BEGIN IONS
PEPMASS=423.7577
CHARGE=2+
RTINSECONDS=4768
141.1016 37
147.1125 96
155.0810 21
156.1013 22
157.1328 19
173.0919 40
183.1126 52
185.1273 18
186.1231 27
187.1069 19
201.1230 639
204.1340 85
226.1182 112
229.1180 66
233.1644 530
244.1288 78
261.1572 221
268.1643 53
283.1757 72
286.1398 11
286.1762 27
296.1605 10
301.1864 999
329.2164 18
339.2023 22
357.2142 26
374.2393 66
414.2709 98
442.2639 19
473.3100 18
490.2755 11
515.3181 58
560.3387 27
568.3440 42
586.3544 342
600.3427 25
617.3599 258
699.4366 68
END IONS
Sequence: FLATLPGK
Confidence in the match: 0.99
Runners-up: none
Matched intensity: 65% | Bonds covered: 7 of 7 | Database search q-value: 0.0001 | Source protein: Large ribosomal subunit protein uL10 (rplJ, Q6MJ05) | Species: Bdellovibrio bacteriovorus | Residues whose order the peaks leave open: none
Peaks accounted for: 147.1125 y1, 155.0810 internal PG, 157.1328 internal LA-28, 173.0919 internal AT, 185.1273 internal LA, 186.1231 y2-18, 187.1069 y2-17, 204.1340 y2, 233.1644 a2, 261.1572 b2, 268.1643 internal LPG, 283.1757 y3-18, 286.1762 internal LAT, 301.1864 y3, 414.2709 y4, 515.3181 y5, 568.3440 y6-18, 586.3544 y6, 699.4366 y7
Probable second peptide in the scan: DLGSVLNK, charge 2, m/z 423.24; its peaks: 229.1180 b2, 286.1398 b3, 374.2393 y3, 473.3100 y4, 560.3387 y5, 617.3599 y6

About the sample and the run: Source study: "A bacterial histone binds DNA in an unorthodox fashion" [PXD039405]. Recorded for this sample: organism: Bdellovibrio bacteriovorus; material: cells; extract: whole cell extract; method: Q Exactive, HCD, 120 min gradient. Digestion of the proteins employed trypsin. Ions fragmented via HCD.